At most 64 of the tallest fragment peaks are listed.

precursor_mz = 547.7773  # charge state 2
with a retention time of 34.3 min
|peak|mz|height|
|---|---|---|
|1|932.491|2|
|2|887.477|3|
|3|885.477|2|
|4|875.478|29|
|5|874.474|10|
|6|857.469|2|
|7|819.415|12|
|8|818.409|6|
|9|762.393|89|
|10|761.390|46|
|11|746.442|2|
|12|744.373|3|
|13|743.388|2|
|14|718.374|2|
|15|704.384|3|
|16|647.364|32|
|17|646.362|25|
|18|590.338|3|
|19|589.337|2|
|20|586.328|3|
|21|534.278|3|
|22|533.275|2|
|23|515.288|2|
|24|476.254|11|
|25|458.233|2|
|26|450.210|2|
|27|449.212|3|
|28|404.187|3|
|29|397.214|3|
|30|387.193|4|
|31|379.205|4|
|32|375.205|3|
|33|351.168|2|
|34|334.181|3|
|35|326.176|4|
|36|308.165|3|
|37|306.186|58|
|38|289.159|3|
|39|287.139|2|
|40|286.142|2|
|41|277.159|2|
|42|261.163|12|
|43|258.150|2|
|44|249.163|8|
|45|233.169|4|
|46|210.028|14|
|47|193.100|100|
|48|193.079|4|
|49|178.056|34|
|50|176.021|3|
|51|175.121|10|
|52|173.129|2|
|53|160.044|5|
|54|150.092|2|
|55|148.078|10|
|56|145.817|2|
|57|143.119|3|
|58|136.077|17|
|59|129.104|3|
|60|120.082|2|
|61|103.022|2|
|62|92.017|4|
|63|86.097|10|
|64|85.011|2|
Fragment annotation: 646.362: y5; 761.390: y6 +D; 818.409: y7 +G; 277.159: b2 +YL; 334.181: b3 +G; 449.212: b4 +D; 704.384: b6 +RV; 819.415: b7 +S[+27.9949]; 129.104: y1-H2O; 258.150: y2-H2O; 249.163: a2; 306.186: a3; 286.142: LGD internal; 86.097: imm L/I; 136.077: imm Y
Top candidate: YLGDRVS[+27.9949]EK (prob. 90%)
Modifications: formylation on S7 | Precursor error: -0.3 ppm | Explained intensity: 30% | Bonds covered: 5 of 8 | Source protein: ADP-ribosylation factor-binding protein GGA3 (Gga3, Q8BMI3) | Residues: 101-109 | Species: Mus musculus | Stretches of unproven order: Y1-L2, R5-V6, E8-K9

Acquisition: The sample analysed here came from Mus musculus. Experimental condition: material: keratinocytes; genotype: Cre-inducible TurboID-MAP3K1 transgenic. Proteolysis was carried out with trypsin. The measurements used Orbitrap Eclipse as the mass spectrometer and HCD for fragmentation.